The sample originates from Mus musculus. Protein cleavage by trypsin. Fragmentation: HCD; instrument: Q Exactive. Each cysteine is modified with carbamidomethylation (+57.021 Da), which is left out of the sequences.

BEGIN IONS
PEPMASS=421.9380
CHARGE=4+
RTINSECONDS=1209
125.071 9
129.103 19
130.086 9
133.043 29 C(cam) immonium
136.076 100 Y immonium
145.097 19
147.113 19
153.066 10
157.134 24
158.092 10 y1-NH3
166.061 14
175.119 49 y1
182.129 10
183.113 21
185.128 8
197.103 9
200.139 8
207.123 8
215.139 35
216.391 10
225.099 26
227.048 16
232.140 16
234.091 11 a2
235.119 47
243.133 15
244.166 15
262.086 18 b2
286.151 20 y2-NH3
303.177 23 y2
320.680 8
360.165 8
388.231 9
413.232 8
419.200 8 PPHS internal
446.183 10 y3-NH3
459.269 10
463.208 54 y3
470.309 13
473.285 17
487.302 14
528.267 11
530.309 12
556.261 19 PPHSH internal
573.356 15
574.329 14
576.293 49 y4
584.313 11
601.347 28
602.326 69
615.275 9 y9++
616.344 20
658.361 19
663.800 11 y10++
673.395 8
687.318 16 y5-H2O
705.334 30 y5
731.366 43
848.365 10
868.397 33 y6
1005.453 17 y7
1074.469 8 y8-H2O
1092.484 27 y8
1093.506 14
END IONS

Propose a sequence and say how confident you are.
TCPPHSHYELCQR
Confidence: almost certain
Runners-up: none close

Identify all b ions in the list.
b2.

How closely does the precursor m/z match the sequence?
The mass error is -1.0 ppm, as the calculated m/z is 421.9384.